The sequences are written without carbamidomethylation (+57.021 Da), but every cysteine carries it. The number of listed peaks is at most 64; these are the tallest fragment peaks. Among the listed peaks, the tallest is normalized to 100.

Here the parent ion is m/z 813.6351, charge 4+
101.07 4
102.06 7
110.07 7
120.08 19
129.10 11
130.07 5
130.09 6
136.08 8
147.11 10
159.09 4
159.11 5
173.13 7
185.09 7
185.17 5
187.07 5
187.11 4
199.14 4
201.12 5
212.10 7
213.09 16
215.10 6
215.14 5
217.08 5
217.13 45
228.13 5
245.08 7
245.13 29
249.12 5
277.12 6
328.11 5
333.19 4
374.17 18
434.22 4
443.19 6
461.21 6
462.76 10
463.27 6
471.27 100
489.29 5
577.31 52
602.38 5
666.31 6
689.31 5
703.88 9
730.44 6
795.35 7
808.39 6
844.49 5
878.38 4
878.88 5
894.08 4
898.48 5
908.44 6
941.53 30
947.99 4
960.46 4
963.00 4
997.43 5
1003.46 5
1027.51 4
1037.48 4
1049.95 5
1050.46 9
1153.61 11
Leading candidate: PFESIDEGQVTHNWDEVDPDPNQLRWK [high, 99%]
Modified residues: none
Chemical formula: C144H207N39O48
Theoretical neutral mass: 3250.4956 Da
Error: +4.8 ppm
Matched intensity: 82%
Source protein: Homogentisate 1,2-dioxygenase (HGD, Q93099)
Species: Homo sapiens
Precursor neutral mass: 3250.511 Da
Stretches of unproven order: P1-F2, I5-D6, E7-D15, E16-D18, P19-D20
Peak annotations: y7 2+ (471.27), y9 2+ (577.31), a2 (217.13), y7 (941.53), b2 (245.13), Imm-F (120.08), b3 (374.17), DP internal (213.09), y1-H2O (129.10), y9 (1153.61), y1 (147.11), y7-NH3 2+ (462.76), b18 2+ M+1 (1050.46), DE internal (245.08), Imm-H (110.07), SI-CO internal (173.13), DP-CO internal (185.09), PN internal (212.10), Imm-E (102.06), VD internal (215.10), FE internal (277.12), b4 (461.21), y1-NH3 (130.09), y5 (730.44), b4-H2O (443.19), y4 (602.38), b15 2+ M+1 (878.88), y3 (489.29), FE-CO internal (249.12), QV internal (228.13), SI internal (201.12), y6 (844.49), b6 (689.31), EG internal (187.07), ES internal (217.08), DPD internal (328.11), b18 2+ (1049.95), Imm-Q (101.07), b15 2+ (878.38), Imm-W (159.09), VD-CO internal (187.11), y2 (333.19)

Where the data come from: Organism: Homo sapiens. Conditions of this sample: method: Q Exactive, LC-MS/MS. Enzyme: trypsin. The data were collected using HCD fragmentation.